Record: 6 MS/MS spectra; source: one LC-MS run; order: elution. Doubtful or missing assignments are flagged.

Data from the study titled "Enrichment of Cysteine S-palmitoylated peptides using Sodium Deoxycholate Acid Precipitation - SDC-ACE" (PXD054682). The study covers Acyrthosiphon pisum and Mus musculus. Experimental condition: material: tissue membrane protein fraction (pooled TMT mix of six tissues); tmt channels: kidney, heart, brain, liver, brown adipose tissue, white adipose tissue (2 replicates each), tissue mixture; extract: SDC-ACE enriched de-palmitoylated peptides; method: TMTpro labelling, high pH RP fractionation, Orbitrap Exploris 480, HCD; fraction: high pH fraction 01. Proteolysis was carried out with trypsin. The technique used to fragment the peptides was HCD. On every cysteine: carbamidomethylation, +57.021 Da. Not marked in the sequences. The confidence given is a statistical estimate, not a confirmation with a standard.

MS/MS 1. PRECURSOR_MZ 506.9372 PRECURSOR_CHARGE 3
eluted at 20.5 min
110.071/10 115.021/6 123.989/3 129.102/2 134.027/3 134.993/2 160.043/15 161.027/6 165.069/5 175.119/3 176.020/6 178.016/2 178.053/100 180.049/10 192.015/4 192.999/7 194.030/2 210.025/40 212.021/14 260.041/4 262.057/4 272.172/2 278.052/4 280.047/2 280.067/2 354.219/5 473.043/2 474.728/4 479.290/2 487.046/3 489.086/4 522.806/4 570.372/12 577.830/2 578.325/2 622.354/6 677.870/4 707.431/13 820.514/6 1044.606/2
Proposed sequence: M(+15.99)QAQSHLHGIKPR
Confidence in the match: 0.99
From protein: Mitochondrial brown fat uncoupling protein 1 (Ucp1, P12242); Location: 141-153; Taxon: Mus musculus
Assigned peaks:
110.071/10[Imm-H] 115.021/6[?] 123.989/3[?] 129.102/2[?] 134.027/3[?] 134.993/2[?] 160.043/15[?] 161.027/6[?] 165.069/5[?] 175.119/3[y1] 176.020/6[?] 178.016/2[?] 178.053/100[?] 180.049/10[?] 192.015/4[?] 192.999/7[?] 194.030/2[?] 210.025/40[?] 212.021/14[?] 260.041/4[?] 262.057/4[?] 272.172/2[y2] 278.052/4[?] 280.047/2[?] 280.067/2[?] 354.219/5[y6(2+)] 473.043/2[?] 474.728/4[?] 479.290/2[y8(2+)] 487.046/3[?] 489.086/4[?] 522.806/4[y9(2+)] 570.372/12[y5] 577.830/2[y10-H2O(2+)] 578.325/2[y10-NH3(2+)] 622.354/6[y11(2+)] 677.870/4[y12-NH3(2+)] 707.431/13[y6] 820.514/6[y7] 1044.606/2[y9]

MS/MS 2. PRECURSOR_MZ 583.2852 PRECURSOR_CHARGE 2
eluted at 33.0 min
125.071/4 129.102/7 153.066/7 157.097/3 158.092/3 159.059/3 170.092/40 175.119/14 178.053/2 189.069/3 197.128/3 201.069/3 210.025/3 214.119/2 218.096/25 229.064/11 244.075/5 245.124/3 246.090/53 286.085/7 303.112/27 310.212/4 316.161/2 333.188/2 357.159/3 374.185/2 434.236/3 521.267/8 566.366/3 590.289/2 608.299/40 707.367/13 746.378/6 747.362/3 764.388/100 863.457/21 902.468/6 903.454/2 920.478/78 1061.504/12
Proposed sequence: NMGVGVSSTASR
Confidence in the match: 0.99
Assigned peaks:
125.071/4[?] 129.102/7[int. GV-CO] 153.066/7[?] 157.097/3[int. GV] 158.092/3[y1-NH3] 159.059/3[?] 170.092/40[?] 175.119/14[y1] 178.053/2[?] 189.069/3[int. MG] 197.128/3[?] 201.069/3[?] 210.025/3[?] 214.119/2[int. GVG] 218.096/25[a2] 229.064/11[b2-NH3] 244.075/5[?] 245.124/3[y2-NH3] 246.090/53[b2] 286.085/7[b3-NH3] 303.112/27[b3] 310.212/4[?] 316.161/2[y3-NH3] 333.188/2[y3] 357.159/3[?] 374.185/2[y8-NH3(2+)] 434.236/3[y4] 521.267/8[y5] 566.366/3[?] 590.289/2[y6-H2O] 608.299/40[y6] 707.367/13[y7] 746.378/6[y8-H2O] 747.362/3[y8-NH3] 764.388/100[y8] 863.457/21[y9] 902.468/6[y10-H2O] 903.454/2[y10-NH3] 920.478/78[y10] 1061.504/12[?]

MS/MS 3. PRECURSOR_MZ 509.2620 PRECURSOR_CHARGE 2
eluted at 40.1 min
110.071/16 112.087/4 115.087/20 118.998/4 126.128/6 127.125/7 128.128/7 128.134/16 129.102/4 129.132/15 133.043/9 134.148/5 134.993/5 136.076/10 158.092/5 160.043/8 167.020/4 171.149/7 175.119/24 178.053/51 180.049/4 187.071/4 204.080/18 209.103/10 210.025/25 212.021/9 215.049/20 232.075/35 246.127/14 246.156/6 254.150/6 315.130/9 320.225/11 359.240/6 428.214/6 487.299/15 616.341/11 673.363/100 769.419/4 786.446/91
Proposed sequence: ACLGEQLAR
Confidence in the match: 0.99
Assigned peaks:
110.071/16[?] 112.087/4[Imm-R-NH3] 115.087/20[?] 118.998/4[?] 126.128/6[?] 127.125/7[?] 128.128/7[?] 128.134/16[?] 129.102/4[?] 129.132/15[?] 133.043/9[Imm-C(cam)] 134.148/5[?] 134.993/5[?] 136.076/10[?] 158.092/5[y1-NH3] 160.043/8[?] 167.020/4[?] 171.149/7[?] 175.119/24[y1] 178.053/51[?] 180.049/4[?] 187.071/4[int. GE] 204.080/18[a2] 209.103/10[?] 210.025/25[?] 212.021/9[?] 215.049/20[?] 232.075/35[b2] 246.127/14[?] 246.156/6[y2] 254.150/6[?] 315.130/9[int. GEQ] 320.225/11[?] 359.240/6[y3] 428.214/6[int. LGEQ] 487.299/15[y4] 616.341/11[y5] 673.363/100[y6] 769.419/4[y7-NH3] 786.446/91[y7]

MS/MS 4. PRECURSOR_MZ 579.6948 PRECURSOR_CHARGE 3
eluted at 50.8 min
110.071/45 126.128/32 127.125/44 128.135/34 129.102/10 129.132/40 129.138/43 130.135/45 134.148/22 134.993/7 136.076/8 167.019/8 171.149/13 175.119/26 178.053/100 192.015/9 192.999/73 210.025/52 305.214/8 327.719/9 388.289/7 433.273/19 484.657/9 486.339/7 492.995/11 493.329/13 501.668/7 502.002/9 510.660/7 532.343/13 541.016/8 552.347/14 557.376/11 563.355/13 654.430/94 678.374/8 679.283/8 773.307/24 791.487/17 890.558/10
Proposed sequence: none found

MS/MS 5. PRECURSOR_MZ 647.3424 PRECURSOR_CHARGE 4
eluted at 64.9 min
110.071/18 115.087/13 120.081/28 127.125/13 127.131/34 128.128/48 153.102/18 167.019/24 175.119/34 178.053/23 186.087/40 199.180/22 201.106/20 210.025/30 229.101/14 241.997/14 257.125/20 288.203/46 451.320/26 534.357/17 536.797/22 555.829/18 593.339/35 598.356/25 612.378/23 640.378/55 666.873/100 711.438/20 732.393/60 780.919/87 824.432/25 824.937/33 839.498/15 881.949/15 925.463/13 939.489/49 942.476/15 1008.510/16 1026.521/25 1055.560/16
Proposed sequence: IIRQEPSDSPMFIINRNTGEIR
Confidence in the match: 0.99
From protein: Desmoglein-1 (DSG1, Q02413); Location: 198-219; Taxon: Homo sapiens
Assigned peaks:
110.071/18[?] 115.087/13[?] 120.081/28[Imm-F] 127.125/13[?] 127.131/34[?] 128.128/48[?] 153.102/18[?] 167.019/24[?] 175.119/34[y1] 178.053/23[?] 186.087/40[?] 199.180/22[a2] 201.106/20[int. PM-CO] 210.025/30[?] 229.101/14[int. PM] 241.997/14[?] 257.125/20[?] 288.203/46[y2] 451.320/26[?] 534.357/17[?] 536.797/22[y9(2+)] 555.829/18[?] 593.339/35[y10(2+)] 598.356/25[?] 612.378/23[a5] 640.378/55[b5] 666.873/100[y11(2+)] 711.438/20[?] 732.393/60[y12(2+)] 780.919/87[y13(2+)] 824.432/25[y14(2+)] 824.937/33[y14(2+)+i] 839.498/15[?] 881.949/15[y15(2+)] 925.463/13[y16(2+)] 939.489/49[b8] 942.476/15[y8-NH3] 1008.510/16[b9-H2O] 1026.521/25[b9] 1055.560/16[y9-NH3]

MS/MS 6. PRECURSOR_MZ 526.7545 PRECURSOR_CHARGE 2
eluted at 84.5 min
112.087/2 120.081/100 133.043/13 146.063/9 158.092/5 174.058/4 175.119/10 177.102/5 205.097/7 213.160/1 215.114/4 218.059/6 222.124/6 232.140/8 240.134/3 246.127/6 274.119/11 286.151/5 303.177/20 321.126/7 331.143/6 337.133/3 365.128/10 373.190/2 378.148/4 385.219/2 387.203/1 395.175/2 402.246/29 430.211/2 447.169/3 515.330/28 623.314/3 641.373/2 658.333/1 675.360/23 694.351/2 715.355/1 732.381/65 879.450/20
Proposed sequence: (+42.01)-MFGCLVAGR
Confidence in the match: 0.99
From protein: Protein Hikeshi (Hikeshi, Q9DD02); Location: 1-9; Taxon: Mus musculus
Assigned peaks:
112.087/2[Imm-R-NH3] 120.081/100[Imm-F] 133.043/13[Imm-C(cam)] 146.063/9[a1] 158.092/5[y1-NH3] 174.058/4[b1] 175.119/10[y1] 177.102/5[int. FG-CO] 205.097/7[int. FG] 213.160/1[int. LV] 215.114/4[y2-NH3] 218.059/6[int. GC] 222.124/6[?] 232.140/8[y2] 240.134/3[?] 246.127/6[?] 274.119/11[?] 286.151/5[y3-NH3] 303.177/20[y3] 321.126/7[b2] 331.143/6[int. GCL] 337.133/3[?] 365.128/10[int. FGC] 373.190/2[int. CLV] 378.148/4[b3] 385.219/2[y4-NH3] 387.203/1[?] 395.175/2[?] 402.246/29[y4] 430.211/2[int. GCLV] 447.169/3[?] 515.330/28[y5] 623.314/3[?] 641.373/2[?] 658.333/1[y6-NH3] 675.360/23[y6] 694.351/2[?] 715.355/1[y7-NH3] 732.381/65[y7] 879.450/20[y8]